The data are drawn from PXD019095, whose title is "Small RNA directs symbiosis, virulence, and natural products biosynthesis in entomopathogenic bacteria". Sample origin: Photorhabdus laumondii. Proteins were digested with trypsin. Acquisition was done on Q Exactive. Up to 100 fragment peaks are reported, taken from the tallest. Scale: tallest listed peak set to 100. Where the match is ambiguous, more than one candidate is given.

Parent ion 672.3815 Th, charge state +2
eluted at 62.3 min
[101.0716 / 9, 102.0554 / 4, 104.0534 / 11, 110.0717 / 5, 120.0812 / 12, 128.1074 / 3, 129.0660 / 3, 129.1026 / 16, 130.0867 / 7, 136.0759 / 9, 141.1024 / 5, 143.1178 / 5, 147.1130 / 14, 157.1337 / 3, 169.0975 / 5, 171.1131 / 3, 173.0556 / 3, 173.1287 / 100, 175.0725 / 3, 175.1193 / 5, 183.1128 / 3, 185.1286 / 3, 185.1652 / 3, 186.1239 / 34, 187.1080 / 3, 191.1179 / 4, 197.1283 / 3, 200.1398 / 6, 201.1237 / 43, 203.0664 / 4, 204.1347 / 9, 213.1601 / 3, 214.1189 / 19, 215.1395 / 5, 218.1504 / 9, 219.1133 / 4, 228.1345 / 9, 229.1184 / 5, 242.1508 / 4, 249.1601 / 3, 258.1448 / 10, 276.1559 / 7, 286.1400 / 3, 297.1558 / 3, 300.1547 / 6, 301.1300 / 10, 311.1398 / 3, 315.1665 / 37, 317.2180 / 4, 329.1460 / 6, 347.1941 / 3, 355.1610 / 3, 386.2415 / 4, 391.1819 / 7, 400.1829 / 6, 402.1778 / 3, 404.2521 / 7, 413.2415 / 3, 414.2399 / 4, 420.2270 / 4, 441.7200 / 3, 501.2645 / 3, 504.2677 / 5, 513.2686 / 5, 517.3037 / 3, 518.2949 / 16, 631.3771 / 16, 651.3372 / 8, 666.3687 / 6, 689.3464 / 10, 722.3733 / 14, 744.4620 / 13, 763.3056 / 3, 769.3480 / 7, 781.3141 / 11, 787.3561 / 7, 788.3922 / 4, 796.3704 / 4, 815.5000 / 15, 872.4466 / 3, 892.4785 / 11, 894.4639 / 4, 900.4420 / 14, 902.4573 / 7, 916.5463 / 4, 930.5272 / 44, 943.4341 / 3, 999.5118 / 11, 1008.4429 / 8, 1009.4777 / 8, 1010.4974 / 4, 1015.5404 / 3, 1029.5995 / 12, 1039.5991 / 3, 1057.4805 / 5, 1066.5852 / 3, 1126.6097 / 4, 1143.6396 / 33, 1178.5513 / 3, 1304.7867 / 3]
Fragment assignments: 129.10: y1-H2O | 130.09: y1-NH3 | 143.12: int. LG-CO | 147.11: y1 | 157.13: int. AL-CO | 171.11: int. LG | 173.13: a2 | 183.11: b2-H2O | 185.13: int. AL | 186.12: y2-H2O | 187.11: y2-NH3 | 200.14: int. IN-CO | 201.12: b2 | 204.13: y2 | 214.12: int. VN | 228.13: int. IN | 258.14: int. SLG | 286.14: int. VDA | 297.16: b3-H2O | 300.15: int. DAL | 315.17: b3 | 317.22: y3 | 329.15: int. NVD | 386.24: y4-H2O | 400.18: int. NVDA | 404.25: y4 | 413.24: int. DALI | 414.24: b4 | 501.26: y5-NH3 | 518.29: y5 | 631.38: y6 | 744.46: y7 | 815.50: y8 | 930.53: y9 | 1029.60: y10 | 1126.61: y11-NH3 | 1143.64: y11
Peptide call: TVNVDALINSLGK
Conf.: near certain
PTMs: none
Cleavages seen: 11 of 12
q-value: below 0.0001
Protein: Pyocin immunity protein (GPY51_13250, A0A6L9JKQ1)
Location: 2-14
Organism: Photorhabdus laumondii
Observed mass: 1342.748 Da
Order not fixed by the main ion series: T1-V2